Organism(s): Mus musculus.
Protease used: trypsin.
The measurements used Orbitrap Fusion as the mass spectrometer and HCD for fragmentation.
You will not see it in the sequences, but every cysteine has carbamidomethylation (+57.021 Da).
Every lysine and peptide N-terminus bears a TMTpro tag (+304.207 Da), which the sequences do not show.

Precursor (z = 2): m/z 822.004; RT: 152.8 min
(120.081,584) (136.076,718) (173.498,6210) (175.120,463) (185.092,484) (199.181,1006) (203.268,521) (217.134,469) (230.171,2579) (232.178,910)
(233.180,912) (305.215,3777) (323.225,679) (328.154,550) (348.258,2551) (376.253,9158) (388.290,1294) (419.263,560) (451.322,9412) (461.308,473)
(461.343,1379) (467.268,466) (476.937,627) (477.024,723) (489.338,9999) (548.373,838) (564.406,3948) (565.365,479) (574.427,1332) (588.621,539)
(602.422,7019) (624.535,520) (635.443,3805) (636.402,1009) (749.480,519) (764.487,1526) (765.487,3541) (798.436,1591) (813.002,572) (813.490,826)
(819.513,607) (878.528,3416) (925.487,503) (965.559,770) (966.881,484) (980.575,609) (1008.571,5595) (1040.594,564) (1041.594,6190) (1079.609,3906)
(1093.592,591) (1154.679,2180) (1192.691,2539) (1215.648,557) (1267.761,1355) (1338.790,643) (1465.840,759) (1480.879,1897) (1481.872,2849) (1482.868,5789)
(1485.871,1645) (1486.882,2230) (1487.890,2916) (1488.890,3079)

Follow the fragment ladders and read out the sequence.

The precursor ion at m/z 822.004 carries charge 2+, so its neutral mass is 1641.993 Da.

y series, C-terminal end first, starting from the mass of water plus a proton (19.018):
y1 451.322: +432.304 = K(+304.21)
y2 564.406: +113.084 = L/I
y3 635.443: +71.037 = A
y ion 1041.594: +406.151 = a gap (residues unknown)
y ion 1154.679: +113.085 = L/I
y ion 1267.761: +113.082 = L/I
From the last y ion to the intact peptide (MH+): 375.24 = A with the terminal +304.21

b ions read from the N-terminal end; the starting point is a proton (1.007):
b1 376.253: +375.246 = A with the terminal +304.21
b2 489.338: +113.085 = L/I
b3 602.422: +113.084 = L/I
b ion 1008.571: +406.149 = a gap (residues unknown)
b ion 1079.609: +71.038 = A
b ion 1192.691: +113.082 = L/I
Final b -> MH+ less water: 432.30 = K(+304.21)

These singly charged ions give only part of the sequence: ALL<406.149>ALK. I and L are not distinguished.

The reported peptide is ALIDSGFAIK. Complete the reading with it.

DSGF accounts for the 406.149 gap (calc. 406.149).
Whole peptide: calculated 1641.995 Da, measured 1641.993.

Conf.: near certain
Ions assigned: {"y1": 451.322, "y2": 564.406, "y3": 635.443, "y7": 1041.594, "y8": 1154.679, "y9": 1267.761, "b1": 376.253, "b2": 489.338, "b3": 602.422, "b7": 1008.571, "b8": 1079.609, "b9": 1192.691, "y4-NH3": 765.487, "a1": 348.258, "a2": 461.343, "a3": 574.427, "a7": 980.575, "p-H2O 2+": 813.002, "p-NH3 2+": 813.490, "imm F": 120.081, "cleaved tag": 305.215}